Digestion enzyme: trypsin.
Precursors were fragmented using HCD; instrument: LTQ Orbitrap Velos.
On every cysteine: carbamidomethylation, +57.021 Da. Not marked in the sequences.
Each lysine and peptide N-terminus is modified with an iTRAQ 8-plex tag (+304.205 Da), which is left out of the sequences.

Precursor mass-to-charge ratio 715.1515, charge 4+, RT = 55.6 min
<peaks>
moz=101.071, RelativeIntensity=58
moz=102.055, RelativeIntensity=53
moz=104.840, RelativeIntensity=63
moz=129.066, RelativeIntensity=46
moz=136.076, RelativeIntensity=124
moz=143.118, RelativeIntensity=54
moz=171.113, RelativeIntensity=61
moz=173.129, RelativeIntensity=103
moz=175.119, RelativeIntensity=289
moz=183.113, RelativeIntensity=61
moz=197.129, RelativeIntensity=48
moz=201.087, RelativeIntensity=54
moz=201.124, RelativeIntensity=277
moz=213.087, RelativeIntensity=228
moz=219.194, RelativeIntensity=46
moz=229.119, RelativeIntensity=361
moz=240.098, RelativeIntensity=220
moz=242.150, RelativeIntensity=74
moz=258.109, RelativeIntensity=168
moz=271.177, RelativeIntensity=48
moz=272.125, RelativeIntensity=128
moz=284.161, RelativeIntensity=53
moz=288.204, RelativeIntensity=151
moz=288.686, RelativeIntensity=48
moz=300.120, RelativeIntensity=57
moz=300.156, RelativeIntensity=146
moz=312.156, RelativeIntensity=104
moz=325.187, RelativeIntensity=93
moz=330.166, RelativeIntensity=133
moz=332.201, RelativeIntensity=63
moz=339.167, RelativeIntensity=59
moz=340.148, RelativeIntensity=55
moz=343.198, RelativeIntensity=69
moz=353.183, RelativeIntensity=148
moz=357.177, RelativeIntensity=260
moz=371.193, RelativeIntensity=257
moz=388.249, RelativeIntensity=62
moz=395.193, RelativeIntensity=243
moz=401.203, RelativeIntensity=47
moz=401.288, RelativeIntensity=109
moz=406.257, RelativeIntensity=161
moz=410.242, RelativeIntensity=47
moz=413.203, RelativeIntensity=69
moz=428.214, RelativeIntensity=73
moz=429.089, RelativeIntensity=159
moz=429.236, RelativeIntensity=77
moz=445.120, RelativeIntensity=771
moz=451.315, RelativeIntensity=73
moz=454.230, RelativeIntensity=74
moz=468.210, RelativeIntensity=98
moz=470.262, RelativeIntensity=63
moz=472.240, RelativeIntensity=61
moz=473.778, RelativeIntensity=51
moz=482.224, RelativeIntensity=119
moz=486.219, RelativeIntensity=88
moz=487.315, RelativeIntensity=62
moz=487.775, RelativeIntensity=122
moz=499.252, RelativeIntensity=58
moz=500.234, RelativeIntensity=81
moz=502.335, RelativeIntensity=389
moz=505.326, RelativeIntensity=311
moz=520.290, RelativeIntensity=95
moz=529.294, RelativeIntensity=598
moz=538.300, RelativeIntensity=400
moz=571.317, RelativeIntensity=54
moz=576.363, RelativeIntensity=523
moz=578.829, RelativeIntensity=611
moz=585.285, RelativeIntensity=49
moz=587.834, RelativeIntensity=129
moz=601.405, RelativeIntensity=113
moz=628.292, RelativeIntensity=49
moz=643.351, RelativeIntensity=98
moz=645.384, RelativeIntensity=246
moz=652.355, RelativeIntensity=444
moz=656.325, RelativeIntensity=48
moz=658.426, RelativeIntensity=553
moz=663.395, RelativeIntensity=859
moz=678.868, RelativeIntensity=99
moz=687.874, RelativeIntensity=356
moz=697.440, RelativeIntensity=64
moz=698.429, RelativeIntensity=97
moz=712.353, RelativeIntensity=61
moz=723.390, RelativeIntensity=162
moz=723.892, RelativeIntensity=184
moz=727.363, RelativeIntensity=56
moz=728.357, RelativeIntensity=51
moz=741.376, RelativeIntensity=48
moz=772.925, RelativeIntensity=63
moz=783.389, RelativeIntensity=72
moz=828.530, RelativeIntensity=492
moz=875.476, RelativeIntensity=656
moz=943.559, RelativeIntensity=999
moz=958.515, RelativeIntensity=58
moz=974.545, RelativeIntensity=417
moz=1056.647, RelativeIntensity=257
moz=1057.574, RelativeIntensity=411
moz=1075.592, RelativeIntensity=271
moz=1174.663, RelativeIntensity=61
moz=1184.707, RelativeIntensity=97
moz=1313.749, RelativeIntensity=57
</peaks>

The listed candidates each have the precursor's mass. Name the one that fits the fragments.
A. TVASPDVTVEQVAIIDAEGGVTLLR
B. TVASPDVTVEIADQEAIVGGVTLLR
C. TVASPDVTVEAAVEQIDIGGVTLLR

It's C: TVASPDVTVEAAVEQIDIGGVTLLR. In terms of matched b and y ions, the counts are 14 for A, 14 for B and 19 for C.

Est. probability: 99%
Fragment ions:
- Q immonium, 101.071
- E immonium, 102.055
- internal VA-28, 143.118
- internal VA, 171.113
- internal VT-28, 173.129
- y1, 175.119
- internal VT-18, 183.113
- internal EA, 201.087
- internal VT, 201.124
- internal PD, 213.087
- internal VE, 229.119
- internal EQ-18, 240.098
- internal QI, 242.150
- internal EQ, 258.109
- y2-17, 271.177
- internal EAA, 272.125
- y2, 288.204
- internal SPD, 300.120
- internal VEA, 300.156
- internal PDV, 312.156
- internal TVE, 330.166
- internal VEQ-18, 339.167
- internal EQI-18, 353.183
- internal VEQ, 357.177
- internal EQI, 371.193
- internal TVEA, 401.203
- y3, 401.288
- b1, 406.257
- internal PDVT, 413.203
- internal AVEQ, 428.214
- internal VTVE, 429.236
- internal VEQI, 470.262
- internal EQID, 486.219
- b2-18, 487.315
- y4, 502.335
- b2, 505.326
- y22^4, 571.317
- b3, 576.363
- y5, 601.405
- b4-18, 645.384
- y6, 658.426
- b4, 663.395
- y7-18, 697.440
- y7-17, 698.429
- y8, 828.530
- b6, 875.476
- y9, 943.559
- b7, 974.545
- y10, 1056.647
- b8-18, 1057.574
- b8, 1075.592
- b9, 1174.663
- y11, 1184.707
- y12, 1313.749